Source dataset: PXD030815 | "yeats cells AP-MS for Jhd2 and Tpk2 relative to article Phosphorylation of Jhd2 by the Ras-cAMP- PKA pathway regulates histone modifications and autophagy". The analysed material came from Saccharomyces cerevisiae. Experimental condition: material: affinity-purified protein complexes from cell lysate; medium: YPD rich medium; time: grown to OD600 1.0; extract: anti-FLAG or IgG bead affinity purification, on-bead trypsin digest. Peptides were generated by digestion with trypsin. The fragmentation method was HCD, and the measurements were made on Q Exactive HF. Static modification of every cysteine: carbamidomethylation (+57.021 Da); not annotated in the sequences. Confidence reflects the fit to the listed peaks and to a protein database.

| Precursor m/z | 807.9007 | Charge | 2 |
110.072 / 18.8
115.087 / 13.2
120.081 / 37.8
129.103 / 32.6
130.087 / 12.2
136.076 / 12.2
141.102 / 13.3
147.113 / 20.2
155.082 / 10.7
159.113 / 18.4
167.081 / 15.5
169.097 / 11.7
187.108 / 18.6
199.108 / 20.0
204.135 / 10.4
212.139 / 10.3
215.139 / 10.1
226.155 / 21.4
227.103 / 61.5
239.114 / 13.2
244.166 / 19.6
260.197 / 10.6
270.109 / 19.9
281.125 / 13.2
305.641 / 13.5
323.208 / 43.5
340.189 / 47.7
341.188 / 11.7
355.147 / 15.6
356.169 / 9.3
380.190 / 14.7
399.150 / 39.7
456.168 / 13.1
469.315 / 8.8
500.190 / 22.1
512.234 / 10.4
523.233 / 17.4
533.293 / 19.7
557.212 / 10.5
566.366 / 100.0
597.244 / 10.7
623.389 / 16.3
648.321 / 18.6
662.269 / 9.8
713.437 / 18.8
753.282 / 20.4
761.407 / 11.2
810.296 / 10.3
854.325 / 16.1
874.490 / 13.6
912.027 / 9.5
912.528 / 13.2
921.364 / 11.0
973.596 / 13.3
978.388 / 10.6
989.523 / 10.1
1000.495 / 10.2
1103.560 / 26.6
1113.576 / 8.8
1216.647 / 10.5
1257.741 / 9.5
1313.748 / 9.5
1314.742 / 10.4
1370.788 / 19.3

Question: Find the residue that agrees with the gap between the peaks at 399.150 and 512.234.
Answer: The peaks are 113.084 apart, matching leucine or isoleucine (L/I) with residue mass 113.084.

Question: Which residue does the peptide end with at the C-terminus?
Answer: That is lysine (K).

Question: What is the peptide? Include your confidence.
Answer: PGDEINDLIDSGEIK (good)

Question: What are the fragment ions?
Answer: {"b4": 399.150, "y1-H2O": 129.103, "y10": 1103.560, "y1": 147.113, "b3": 270.109, "y5": 533.293, "y6": 648.321, "y8": 874.490, "y1-NH3": 130.087, "y7": 761.407, "b2": 155.082, "y2": 260.197, "y11": 1216.647, "b5": 512.234, "y9": 989.523}

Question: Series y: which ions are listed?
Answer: y1, y2, y5, y6, y7, y8, y9, y10 and y11.